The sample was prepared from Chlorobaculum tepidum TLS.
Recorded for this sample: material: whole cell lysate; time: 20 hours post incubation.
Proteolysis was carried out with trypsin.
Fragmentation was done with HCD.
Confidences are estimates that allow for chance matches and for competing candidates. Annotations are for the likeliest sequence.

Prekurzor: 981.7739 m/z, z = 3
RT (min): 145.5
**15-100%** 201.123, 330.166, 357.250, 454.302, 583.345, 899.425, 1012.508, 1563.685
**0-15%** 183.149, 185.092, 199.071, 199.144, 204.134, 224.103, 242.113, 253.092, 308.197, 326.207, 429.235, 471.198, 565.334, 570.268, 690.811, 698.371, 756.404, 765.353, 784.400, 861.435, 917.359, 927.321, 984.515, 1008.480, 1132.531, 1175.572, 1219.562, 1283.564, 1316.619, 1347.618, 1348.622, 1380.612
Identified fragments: 357.250: y3 +PIK; 454.302: y4 +P; 583.345: y5 +E; 698.371: y6 +D; 861.435: y7 +Y; 1283.564: y11; 1380.612: y12 +P; 690.811: y12^2; 201.123: b2 +SL; 330.166: b3 +E; 429.235: b4 +V; 784.400: b7 +FAH; 899.425: b8 +D; 1012.508: b9 +I; 1175.572: b10 +Y; 1347.618: b12 +GD; 1563.685: b14 +TD; 565.334: y5-H2O; 1132.531: y10-CH4SO; 1219.562: y11-CH4SO; 1316.619: y12-CH4SO; 756.404: a7; 984.515: a9; 185.092: internal PS; 224.103: internal PSG-H2O; 242.113: internal PSG; 253.092: internal HD; 308.197: internal PPI; 471.198: internal FAHD; 1348.622: b12 M+1
Possible sequences:
1. SLEVFAHDIYGDTDPSGMM(ox)YDEPPIK, 0.80
2. SLEVFAHDIYGDTDPSGM(ox)MYDEPPIK, 0.15
The fragments leave the site open.
Precursor neutral mass: 2942.300 Da